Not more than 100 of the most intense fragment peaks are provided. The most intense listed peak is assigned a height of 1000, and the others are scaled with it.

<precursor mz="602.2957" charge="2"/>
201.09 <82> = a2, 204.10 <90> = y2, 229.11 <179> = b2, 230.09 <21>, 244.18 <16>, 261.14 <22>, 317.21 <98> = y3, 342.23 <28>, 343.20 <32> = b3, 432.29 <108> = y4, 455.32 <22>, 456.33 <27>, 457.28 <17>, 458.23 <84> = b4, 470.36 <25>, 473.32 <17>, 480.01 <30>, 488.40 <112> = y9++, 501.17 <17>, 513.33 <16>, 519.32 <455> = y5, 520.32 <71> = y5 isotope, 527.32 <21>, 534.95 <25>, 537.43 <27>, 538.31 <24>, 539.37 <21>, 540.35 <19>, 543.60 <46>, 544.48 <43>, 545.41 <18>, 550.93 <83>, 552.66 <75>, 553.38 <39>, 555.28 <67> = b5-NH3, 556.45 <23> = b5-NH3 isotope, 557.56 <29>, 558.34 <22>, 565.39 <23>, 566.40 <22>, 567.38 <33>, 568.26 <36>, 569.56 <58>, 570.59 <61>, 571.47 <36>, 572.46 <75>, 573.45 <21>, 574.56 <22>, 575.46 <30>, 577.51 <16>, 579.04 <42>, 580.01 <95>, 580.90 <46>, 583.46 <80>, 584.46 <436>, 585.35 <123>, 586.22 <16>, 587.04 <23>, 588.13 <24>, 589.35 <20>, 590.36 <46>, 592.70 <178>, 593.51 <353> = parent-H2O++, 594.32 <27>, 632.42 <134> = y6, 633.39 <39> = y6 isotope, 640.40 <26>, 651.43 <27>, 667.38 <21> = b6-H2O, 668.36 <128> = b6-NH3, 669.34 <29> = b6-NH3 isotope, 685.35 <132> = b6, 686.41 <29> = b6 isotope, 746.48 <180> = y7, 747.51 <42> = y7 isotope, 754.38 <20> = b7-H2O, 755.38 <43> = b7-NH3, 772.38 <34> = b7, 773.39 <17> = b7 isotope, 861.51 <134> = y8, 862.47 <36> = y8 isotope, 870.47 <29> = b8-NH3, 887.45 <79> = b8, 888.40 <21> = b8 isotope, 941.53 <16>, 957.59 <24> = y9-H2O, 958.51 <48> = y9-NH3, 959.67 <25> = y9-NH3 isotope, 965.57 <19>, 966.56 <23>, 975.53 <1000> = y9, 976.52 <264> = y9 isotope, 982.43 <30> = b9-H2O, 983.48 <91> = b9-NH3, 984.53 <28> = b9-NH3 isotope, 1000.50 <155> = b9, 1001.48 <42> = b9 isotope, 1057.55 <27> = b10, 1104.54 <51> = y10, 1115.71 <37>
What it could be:
* VENDNISDIGK	0.99
Mods: none; Molecular formula: C49H82N14O21; Calculated mass: 1202.5779 Da; Precursor error: -0.9 ppm; Bonds covered: 10 of 10; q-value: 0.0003; Protein: Phosphatase (CD630_25610, Q182P9); Taxon: Clostridioides difficile

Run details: The biological material was derived from Clostridioides difficile 630. The study establishes 15N metabolic labeling for relative protein quantification in Clostridioides difficile 630Δerm. Cytosolic proteomes of cells grown in complex medium (BHI) and two minimal media (CDMM, CDCM), harvested in late exponential and early stationary phase in biological triplicates, were spiked with a 15N-labelled heavy standard and compared with label-free quantification (NSAF, LFQ). Sample conditions: strain: 630Δerm; material: cells; extract: cytosolic protein fraction; medium: brain heart infusion (BHI) complex medium; time: late exponential phase; internal standard: 15N-labelled cells grown on 15N-CDCM. The digest was prepared with trypsin. Mass spectrometer LTQ Orbitrap Velos, fragmentation CID. The fragment scans are low resolution (about ±0.5 m/z).